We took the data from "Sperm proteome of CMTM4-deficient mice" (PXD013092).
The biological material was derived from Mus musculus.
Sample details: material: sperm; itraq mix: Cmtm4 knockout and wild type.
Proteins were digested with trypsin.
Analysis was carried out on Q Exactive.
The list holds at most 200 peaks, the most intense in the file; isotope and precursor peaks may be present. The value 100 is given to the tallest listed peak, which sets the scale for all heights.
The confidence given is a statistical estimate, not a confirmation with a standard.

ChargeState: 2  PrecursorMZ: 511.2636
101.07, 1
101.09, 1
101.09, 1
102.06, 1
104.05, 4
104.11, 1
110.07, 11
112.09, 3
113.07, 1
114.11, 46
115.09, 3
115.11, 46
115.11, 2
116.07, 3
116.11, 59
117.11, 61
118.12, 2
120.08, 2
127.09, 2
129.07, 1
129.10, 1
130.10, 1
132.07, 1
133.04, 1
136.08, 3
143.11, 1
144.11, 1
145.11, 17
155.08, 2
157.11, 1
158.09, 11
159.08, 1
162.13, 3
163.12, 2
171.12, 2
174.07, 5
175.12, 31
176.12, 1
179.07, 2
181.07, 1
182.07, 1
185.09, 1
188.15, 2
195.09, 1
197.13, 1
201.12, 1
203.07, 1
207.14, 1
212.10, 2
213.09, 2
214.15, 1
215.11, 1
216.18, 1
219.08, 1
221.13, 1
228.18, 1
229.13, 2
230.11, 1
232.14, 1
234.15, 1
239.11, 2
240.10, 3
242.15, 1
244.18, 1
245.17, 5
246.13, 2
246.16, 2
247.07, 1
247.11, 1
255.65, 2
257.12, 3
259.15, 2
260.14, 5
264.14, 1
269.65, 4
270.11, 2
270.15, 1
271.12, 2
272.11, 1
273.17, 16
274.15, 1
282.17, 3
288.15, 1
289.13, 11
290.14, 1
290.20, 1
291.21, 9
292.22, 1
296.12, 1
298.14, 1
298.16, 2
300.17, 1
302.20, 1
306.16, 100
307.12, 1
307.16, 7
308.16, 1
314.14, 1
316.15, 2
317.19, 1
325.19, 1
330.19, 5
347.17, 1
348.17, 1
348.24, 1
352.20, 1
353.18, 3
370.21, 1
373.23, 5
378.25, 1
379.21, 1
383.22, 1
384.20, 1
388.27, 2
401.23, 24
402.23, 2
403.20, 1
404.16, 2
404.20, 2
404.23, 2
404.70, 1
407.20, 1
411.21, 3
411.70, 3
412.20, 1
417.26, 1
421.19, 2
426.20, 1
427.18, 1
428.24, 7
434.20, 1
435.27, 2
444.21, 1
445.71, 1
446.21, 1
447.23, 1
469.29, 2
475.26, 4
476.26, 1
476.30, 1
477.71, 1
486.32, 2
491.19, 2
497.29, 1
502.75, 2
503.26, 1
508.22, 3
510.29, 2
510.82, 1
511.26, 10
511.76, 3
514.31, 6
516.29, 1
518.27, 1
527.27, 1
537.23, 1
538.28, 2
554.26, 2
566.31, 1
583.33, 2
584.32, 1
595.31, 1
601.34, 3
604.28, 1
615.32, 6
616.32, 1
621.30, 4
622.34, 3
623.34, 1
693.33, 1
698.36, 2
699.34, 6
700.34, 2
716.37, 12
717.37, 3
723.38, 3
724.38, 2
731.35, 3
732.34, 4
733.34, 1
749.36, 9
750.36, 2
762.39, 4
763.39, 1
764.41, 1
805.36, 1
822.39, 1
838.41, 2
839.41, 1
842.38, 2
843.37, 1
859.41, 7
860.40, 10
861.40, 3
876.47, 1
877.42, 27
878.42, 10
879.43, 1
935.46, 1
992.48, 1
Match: [iTRAQ4plex]-QQLSDMR [99%]
Theoretical neutral mass: 1020.5144 Da
Precursor error: -1.7 ppm
Intensity explained: 65%
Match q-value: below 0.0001
Protein: Ribosome-binding protein 1 (Rrbp1, Q99PL5)
Protein positions: 1455-1461
Species: Mus musculus
Measured neutral mass: 1020.513 Da
Residues the ladder does not order: none
Ions assigned: 101.07: immonium Q | 104.05: immonium M | 112.09: immonium R-NH3 | 114.11: reporter | 115.11: reporter | 115.11: reporter | 116.11: reporter | 117.11: reporter | 118.12: reporter isotope | 145.11: tag ion | 157.11: y1-H2O | 158.09: y1-NH3 | 175.12: y1 | 176.12: y1 isotope | 201.12: LS internal | 203.07: SD internal | 214.15: QL-CO internal | 219.08: DM-CO internal | 242.15: QL internal | 245.17: a1 | 247.07: DM internal | 273.17: b1 | 288.15: y2-H2O | 289.13: y2-NH3 | 290.14: y2-NH3 isotope | 306.16: y2 | 307.16: y2 isotope | 373.23: a2 | 383.22: b2-H2O | 384.20: b2-NH3 | 401.23: b2 | 404.16: y3-NH3 | 421.19: y3 | 444.21: QLSD internal | 486.32: a3 | 491.19: y4-NH3 | 497.29: b3-NH3 | 502.75: precursor-NH3²⁺ | 503.26: precursor-NH3²⁺ isotope | 508.22: y4 | 511.26: precursor²⁺ | 511.76: precursor²⁺ isotope | 514.31: b3 | 583.33: b4-H2O | 584.32: b4-NH3 | 601.34: b4 | 604.28: y5-NH3 | 621.30: y5 | 698.36: b5-H2O | 699.34: b5-NH3 | 700.34: b5-NH3 isotope | 716.37: b5 | 717.37: b5 isotope | 731.35: y6-H2O | 732.34: y6-NH3 | 733.34: y6-NH3 isotope | 749.36: y6 | 750.36: y6 isotope